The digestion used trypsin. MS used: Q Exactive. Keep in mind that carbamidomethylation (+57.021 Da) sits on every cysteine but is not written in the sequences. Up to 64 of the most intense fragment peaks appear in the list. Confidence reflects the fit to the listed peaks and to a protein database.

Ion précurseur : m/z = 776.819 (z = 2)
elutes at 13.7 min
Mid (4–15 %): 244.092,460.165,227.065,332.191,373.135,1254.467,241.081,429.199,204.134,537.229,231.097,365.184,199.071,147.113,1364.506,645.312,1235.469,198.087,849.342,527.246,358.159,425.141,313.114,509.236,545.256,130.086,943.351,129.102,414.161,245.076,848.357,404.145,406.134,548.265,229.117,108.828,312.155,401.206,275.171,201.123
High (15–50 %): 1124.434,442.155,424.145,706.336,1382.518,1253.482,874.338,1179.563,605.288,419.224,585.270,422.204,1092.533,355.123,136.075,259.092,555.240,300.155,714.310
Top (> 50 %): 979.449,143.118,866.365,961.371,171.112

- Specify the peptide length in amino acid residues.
  Number of residues: 13.

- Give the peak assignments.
  147.11 y1, 365.18 y3, 422.20 y4, 585.27 y5, 714.31 y6, 874.34 y7, 961.37 y8, 1124.43 y9, 1253.48 y10, 1382.52 y11, 171.11 b2, 300.16 b3, 429.20 b4, 129.10 y1-18, 130.09 y1-17, 1235.47 y10-18, 1364.51 y11-18, 143.12 a2, 201.12 internal VE-28, 229.12 internal VE, 231.10 internal EE-28, 241.08 internal EE-18, 259.09 internal EE, 358.16 internal VEE, 136.08 Y immonium

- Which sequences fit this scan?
  AVEEYSCEYGSMK
Confidence: 0.99
Runners-up: none

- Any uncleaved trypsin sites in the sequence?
  Zero.

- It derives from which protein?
  Solute carrier family 25 member 3 (SLC25A3, A0A8C0P0S3), residues 50 to 62.

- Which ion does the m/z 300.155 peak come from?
  Peak at m/z 300.155, assigned b3: the first 3 residues (AVE), charge 1+.